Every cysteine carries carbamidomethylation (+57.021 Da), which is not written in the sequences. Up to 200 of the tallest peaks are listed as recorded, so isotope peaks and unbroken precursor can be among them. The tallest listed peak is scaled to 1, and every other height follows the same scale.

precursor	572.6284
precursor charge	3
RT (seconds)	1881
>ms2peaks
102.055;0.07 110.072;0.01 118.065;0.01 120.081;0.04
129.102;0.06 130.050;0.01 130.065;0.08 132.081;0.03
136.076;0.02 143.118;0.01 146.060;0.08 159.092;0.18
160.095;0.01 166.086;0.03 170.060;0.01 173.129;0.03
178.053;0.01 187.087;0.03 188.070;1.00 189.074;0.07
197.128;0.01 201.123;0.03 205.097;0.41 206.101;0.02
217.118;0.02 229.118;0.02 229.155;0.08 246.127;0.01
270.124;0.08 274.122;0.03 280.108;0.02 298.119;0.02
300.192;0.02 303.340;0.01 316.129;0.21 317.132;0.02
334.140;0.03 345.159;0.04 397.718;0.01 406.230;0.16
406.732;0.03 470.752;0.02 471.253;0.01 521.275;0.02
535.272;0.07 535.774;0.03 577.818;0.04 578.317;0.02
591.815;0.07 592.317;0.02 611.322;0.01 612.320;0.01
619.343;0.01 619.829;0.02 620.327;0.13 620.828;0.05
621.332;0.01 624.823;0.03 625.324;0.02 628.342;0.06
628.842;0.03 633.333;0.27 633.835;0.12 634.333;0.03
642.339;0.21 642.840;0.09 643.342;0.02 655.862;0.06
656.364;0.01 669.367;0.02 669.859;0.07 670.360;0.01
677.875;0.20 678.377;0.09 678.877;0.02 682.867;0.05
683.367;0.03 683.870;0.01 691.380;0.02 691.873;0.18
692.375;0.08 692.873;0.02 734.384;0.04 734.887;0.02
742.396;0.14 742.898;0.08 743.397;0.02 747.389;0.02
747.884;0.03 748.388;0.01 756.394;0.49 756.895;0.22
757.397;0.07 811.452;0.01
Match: TGKRRPDEELTVEW
Certainty: 99%
Modifications: none; Formula: C74H118N22O25; Precursor error: -0.3 ppm; Measured neutral mass: 1714.863 Da; Peptide ends: one end was not made by the enzyme; Order taken from the database: T1-R5, P6-D7
Fragment matches:
  102.055 imm(E)
  159.092 imm(W)
  160.095 imm(W) M+1
  173.129 int(TV-CO)
  187.087 y1-H2O
  201.123 int(TV)
  205.097 y1
  206.101 y1 M+1
  229.118 int(VE)
  300.192 b5²⁺
  316.129 y2-H2O
  317.132 y2-H2O M+1
  334.140 y2
  397.718 b7-NH3²⁺
  406.230 b7²⁺
  406.732 b7²⁺ M+1
  470.752 b8²⁺
  471.253 b8²⁺ M+1
  535.272 b9²⁺
  535.774 b9²⁺ M+1
  591.815 b10²⁺
  592.317 b10²⁺ M+1
  633.333 b11-H2O²⁺
  633.835 b11-H2O²⁺ M+1
  634.333 b11-H2O²⁺ M+2
  642.339 b11²⁺
  642.840 b11²⁺ M+1
  643.342 b11²⁺ M+2
  682.867 b12-H2O²⁺
  683.367 b12-H2O²⁺ M+1
  683.870 b12-H2O²⁺ M+2
  691.873 b12²⁺
  692.375 b12²⁺ M+1
  692.873 b12²⁺ M+2
  747.389 b13-H2O²⁺
  747.884 b13-NH3²⁺
  748.388 b13-NH3²⁺ M+1
  756.394 b13²⁺
  756.895 b13²⁺ M+1
  757.397 b13²⁺ M+2
  811.452 b7

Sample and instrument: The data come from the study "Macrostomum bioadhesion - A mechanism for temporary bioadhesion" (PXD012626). The sample under study is from Macrostomum lignano. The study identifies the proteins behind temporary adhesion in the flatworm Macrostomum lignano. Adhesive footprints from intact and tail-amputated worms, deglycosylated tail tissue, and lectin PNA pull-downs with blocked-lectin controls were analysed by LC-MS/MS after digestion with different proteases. Experimental condition: strain: DV1; material: adhesive footprints. Cleavage enzyme: chymotrypsin. Spectra were recorded on Q Exactive using HCD fragmentation.